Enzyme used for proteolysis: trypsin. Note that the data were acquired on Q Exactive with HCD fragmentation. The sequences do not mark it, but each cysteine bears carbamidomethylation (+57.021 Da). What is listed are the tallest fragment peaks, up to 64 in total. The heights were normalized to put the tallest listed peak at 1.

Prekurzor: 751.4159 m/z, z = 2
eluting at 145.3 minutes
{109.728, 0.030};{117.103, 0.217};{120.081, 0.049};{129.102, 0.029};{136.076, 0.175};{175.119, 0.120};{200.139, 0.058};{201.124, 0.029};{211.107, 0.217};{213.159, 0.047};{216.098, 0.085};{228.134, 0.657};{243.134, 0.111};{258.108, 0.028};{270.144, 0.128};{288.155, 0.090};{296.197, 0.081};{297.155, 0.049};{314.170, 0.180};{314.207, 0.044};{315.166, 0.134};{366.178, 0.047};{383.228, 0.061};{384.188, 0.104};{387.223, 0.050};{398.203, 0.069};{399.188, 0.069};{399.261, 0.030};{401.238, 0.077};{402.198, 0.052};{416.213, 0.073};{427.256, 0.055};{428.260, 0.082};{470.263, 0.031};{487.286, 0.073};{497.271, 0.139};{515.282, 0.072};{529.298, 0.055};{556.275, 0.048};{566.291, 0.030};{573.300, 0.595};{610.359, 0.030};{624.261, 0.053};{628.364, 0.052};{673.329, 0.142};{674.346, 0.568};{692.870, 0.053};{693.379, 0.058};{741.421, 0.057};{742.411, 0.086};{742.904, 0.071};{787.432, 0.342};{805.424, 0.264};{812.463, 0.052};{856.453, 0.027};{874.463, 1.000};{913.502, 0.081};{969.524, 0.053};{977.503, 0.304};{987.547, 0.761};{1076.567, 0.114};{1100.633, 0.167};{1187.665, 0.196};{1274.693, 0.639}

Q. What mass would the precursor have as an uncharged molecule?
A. In daltons, 1500.817, from (m/z − 1.00728) × 2.

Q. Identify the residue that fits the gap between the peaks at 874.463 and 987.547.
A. Measured gap 113.084 versus residue mass 113.084: a match to leucine or isoleucine (L/I).

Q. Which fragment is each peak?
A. 175.119 (y1), 573.300 (y5), 674.346 (y6), 787.432 (y7), 874.463 (y8), 987.547 (y9), 1100.633 (y10), 1187.665 (y11), 1274.693 (y12), 228.134 (b2), 315.166 (b3), 402.198 (b4), 515.282 (b5), 628.364 (b6), 556.275 (y5-NH3), 856.453 (y8-H2O), 692.870 (y13-H2O^2), 211.107 (b2-NH3), 297.155 (b3-H2O), 384.188 (b4-H2O), 497.271 (b5-H2O), 610.359 (b6-H2O), 200.139 (a2), 487.286 (a5), 742.411 (parent-H2O^2), 742.904 (parent-NH3^2), 201.124 (internal SL), 216.098 (internal QS), 270.144 (internal TPA), 288.155 (internal SSL), 296.197 (internal SLL-H2O), 314.207 (internal SLL), 383.228 (internal LTPA), 399.188 (internal PATE), 401.238 (internal SSLL), 416.213 (internal QSSL)

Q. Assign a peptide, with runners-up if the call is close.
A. VQSSLLSLTPATER
Certainty: 99%

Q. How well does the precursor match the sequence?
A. The computed m/z is 751.4147; the error is therefore +1.6 ppm.

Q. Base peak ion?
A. Ion: y8. m/z: 874.463. Corresponds to the last 8 residues (SLTPATER), charge 1+.